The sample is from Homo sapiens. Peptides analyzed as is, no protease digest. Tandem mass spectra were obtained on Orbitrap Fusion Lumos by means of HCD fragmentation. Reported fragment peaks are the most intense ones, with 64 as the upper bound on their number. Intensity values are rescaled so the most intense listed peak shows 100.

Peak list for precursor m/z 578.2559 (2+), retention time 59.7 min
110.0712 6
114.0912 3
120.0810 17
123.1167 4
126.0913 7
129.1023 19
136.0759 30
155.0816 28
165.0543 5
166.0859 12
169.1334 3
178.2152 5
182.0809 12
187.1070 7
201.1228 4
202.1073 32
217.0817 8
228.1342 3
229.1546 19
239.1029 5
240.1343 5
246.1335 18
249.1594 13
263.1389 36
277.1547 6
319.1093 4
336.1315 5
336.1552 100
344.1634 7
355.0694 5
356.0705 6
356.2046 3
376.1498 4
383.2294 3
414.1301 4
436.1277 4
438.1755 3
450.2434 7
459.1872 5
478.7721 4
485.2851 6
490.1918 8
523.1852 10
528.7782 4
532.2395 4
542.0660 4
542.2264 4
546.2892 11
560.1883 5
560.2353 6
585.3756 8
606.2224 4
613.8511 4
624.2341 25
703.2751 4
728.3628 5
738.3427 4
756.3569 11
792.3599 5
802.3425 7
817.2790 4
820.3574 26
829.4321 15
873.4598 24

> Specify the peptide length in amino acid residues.
The peptide has 10 residues.

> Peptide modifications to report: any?
Yes, report oxidation on M1.

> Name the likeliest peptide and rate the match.
M[Oxidation]PYDTPVPGY
Conf.: 99%

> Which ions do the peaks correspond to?
136.0759	immonium Y
182.0809	y1
239.1029	y2
336.1552	y3
344.1634	b3-64
376.1498	internal-PYD
459.1872	b4-64
523.1852	b4
560.2353	b5-64
606.2224	b5-18
624.2341	b5
703.2751	b6-18
756.3569	b7-64
792.3599	a7
802.3425	b7-18
820.3574	b7